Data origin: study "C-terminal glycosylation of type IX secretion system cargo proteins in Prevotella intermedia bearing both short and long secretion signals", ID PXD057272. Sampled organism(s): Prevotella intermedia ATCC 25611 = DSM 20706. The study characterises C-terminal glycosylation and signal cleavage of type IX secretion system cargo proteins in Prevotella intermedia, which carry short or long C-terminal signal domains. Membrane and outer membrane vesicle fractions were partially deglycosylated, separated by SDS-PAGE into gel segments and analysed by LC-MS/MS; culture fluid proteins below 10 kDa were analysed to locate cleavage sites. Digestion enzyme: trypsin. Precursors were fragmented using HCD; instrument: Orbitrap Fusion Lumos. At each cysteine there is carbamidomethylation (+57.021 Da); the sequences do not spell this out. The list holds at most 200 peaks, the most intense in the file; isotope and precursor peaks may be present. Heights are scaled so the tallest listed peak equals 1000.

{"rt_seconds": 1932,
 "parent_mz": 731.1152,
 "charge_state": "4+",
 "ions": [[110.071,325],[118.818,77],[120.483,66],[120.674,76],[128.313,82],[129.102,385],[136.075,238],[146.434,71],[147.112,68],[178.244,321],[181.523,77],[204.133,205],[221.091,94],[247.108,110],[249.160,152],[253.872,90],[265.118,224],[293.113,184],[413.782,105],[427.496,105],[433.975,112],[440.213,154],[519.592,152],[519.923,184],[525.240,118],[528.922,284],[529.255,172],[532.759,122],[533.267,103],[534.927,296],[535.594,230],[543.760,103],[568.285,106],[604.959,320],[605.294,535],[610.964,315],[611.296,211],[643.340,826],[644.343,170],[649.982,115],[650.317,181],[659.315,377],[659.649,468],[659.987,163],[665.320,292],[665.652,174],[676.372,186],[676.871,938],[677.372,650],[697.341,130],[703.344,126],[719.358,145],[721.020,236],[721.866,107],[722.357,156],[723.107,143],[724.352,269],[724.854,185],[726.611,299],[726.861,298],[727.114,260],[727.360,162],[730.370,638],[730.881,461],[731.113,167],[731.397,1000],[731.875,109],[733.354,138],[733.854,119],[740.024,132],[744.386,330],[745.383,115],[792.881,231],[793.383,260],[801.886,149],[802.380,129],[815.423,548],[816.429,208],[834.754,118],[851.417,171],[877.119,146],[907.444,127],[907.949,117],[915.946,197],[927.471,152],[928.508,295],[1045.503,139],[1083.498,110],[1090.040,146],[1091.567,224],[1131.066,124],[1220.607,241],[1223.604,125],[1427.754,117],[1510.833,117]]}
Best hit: EYKDKEHHEVGIHVEYLATPNIDGK
P(correct): 99%
Elemental formula: C130H197N35O42 | Monoisotopic mass: 2920.4355 Da | Matched intensity: 45% | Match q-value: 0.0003
Assignments: immonium H = 110.071, y1-H2O = 129.102, immonium Y = 136.075, y1 = 147.112, y2 = 204.133, a2 = 265.118, b2 = 293.113, int. PNID = 440.213, b8-H2O^2+ = 525.240, b13^3+ = 534.927, b15^3+ = 610.964, b15^3+ iso1 = 611.296, y6 = 643.340, y6 iso1 = 644.343, b16^3+ = 665.320, b16^3+ iso1 = 665.652, b12-H2O^2+ = 724.352, b12-H2O^2+ iso1 = 724.854, precursor-H2O^4+ = 726.611, precursor-NH3^4+ = 726.861, precursor-NH3^4+ iso1 = 727.114, precursor-NH3^4+ iso2 = 727.360, precursor^4+ = 731.113, b12^2+ = 733.354, b12^2+ iso1 = 733.854, y7 = 744.386, y7 iso1 = 745.383, b13-H2O^2+ = 792.881, b6 = 793.383, b13^2+ = 801.886, y8 = 815.423, y8 iso1 = 816.429, b14^2+ = 851.417, y23^3+ = 877.119, b15^2+ = 915.946, y9 = 928.508, b17-NH3^2+ = 1045.503, y10 = 1091.567, b19-H2O^2+ = 1131.066, y11 = 1220.607